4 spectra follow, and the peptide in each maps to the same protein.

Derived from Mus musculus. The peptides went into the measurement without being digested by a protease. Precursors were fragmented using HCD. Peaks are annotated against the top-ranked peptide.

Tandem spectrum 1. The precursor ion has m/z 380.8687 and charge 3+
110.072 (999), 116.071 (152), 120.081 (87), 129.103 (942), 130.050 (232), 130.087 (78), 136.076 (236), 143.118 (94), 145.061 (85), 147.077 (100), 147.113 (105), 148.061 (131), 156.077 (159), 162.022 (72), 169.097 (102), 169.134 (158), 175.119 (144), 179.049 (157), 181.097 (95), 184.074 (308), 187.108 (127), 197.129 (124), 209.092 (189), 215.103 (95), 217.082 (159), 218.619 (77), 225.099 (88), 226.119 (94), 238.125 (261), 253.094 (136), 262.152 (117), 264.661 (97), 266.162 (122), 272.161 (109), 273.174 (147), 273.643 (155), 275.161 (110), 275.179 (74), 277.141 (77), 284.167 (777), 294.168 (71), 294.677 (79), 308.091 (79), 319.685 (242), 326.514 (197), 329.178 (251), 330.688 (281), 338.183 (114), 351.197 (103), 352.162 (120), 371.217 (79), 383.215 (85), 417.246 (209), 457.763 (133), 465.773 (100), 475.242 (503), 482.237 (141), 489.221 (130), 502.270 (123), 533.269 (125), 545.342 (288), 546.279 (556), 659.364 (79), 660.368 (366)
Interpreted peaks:
110.072	Imm-H
136.076	Imm-Y
238.125	y3++
266.162	b2
273.643	y4++
338.183	y2
475.242	y3
482.237	b4
502.270	y8++
546.279	y4
659.364	y5
Call: HKSEIAHRY (firm, 99%)

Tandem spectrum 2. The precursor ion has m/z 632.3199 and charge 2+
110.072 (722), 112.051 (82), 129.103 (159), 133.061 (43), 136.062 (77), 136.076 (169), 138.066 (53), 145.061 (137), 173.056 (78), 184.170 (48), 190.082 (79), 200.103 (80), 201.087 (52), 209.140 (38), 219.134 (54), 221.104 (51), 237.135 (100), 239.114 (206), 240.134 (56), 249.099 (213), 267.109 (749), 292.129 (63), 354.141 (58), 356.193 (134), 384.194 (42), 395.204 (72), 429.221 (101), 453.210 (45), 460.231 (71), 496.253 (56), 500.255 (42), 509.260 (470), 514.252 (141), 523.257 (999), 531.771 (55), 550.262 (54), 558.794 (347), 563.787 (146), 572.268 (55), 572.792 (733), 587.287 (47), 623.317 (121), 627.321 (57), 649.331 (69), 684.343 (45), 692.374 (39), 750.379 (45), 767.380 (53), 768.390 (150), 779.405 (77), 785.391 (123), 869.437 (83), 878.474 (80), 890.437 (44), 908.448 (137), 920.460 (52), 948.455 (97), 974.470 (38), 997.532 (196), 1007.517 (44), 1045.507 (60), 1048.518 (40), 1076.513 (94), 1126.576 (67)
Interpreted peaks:
110.072	Imm-H
209.140	HV-CO internal
219.134	y2
237.135	HV internal
239.114	a2
249.099	b2-H2O
267.109	b2
354.141	SEH internal
356.193	y3
395.204	b3
453.210	VSEH internal
496.253	b4
514.252	b9-H2O++
523.257	b9++
550.262	PVSEH internal
563.787	y10++
572.268	y5
572.792	b10++
623.317	prec-H2O++
649.331	PVSEHV internal
692.374	b6
750.379	y7-H2O
768.390	y7
779.405	b7
869.437	y8
890.437	b8-H2O
908.448	b8
997.532	y9
1045.507	b9
1126.576	y10
Call: HEKTPVSEHVT (firm, 99%)

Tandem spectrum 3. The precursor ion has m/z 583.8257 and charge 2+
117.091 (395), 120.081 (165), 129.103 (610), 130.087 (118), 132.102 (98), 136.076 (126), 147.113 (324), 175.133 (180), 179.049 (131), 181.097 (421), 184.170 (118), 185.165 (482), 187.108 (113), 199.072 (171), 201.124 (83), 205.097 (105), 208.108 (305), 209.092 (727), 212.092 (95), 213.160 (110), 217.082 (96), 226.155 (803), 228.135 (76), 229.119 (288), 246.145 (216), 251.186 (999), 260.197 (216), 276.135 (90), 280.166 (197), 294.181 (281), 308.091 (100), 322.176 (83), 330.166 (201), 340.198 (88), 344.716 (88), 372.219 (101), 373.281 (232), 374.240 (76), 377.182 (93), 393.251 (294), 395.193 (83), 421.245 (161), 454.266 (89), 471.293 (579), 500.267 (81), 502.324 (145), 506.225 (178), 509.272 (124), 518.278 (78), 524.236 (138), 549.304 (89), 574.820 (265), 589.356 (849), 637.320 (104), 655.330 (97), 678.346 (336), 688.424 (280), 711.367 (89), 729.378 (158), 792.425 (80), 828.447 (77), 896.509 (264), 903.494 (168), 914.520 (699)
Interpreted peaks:
132.102	y1
208.108	b2-H2O
209.092	b2-NH3
228.135	y2-H2O
229.119	y2-NH3
246.145	y2
322.176	b3-NH3
340.198	PKN internal
374.240	y3
421.245	b4-NH3
454.266	y4-NH3
471.293	y4
509.272	b9-H2O++
518.278	b9++
549.304	b5-H2O
574.820	prec-H2O++
678.346	b6-H2O
711.367	y6-H2O
729.378	y6
828.447	y7
903.494	b8-H2O
Call: QPLVEEPKNL (firm, 99%)

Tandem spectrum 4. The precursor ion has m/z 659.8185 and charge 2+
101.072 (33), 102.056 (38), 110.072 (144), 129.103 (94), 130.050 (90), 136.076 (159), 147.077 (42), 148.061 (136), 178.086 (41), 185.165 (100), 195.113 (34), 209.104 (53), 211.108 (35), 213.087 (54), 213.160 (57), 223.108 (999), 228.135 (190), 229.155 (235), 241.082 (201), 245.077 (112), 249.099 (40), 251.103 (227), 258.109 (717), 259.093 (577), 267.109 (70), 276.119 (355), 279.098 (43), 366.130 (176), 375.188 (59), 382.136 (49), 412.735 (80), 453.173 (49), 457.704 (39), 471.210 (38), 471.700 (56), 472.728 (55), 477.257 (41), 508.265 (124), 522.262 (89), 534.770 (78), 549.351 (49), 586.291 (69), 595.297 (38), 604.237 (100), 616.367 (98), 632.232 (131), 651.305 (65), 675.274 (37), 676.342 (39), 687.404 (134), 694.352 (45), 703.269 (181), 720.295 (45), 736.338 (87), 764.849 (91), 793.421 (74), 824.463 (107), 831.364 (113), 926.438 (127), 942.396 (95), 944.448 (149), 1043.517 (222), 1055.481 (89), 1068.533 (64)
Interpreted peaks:
101.072	Imm-Q
102.056	Imm-E
110.072	Imm-H
130.050	y1-H2O
136.076	Imm-Y
148.061	y1
185.165	LV-CO internal
209.104	HA internal
213.160	LV internal
223.108	a2
228.135	VQ internal
245.077	DE internal
249.099	EH-H2O internal
251.103	b2
258.109	y2-H2O
259.093	y2-NH3
267.109	EH internal
276.119	y2
279.098	YD internal
366.130	b3
375.188	y3
382.136	DEH internal
412.735	y7++
453.173	DEHA internal
472.728	b8++
477.257	y8++
522.262	b9++
534.770	y9++
586.291	b10++
604.237	a5
616.367	y5
632.232	b5
651.305	prec-NH3++
675.274	a6
687.404	y6
703.269	b6
824.463	y7
831.364	b7
926.438	b8-H2O
944.448	b8
1043.517	b9
1068.533	y9
Call: SYDEHAKLVQE (firm, 99%)

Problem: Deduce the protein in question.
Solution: Albumin (Alb, P07724).

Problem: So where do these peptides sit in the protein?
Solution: HKSEIAHRY (27-35), SYDEHAKLVQE (59-69), QPLVEEPKNL (402-411), HEKTPVSEHVT (488-498).

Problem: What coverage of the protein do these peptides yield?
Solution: The peptides cover 41 of the 608 residues, i.e. 7%.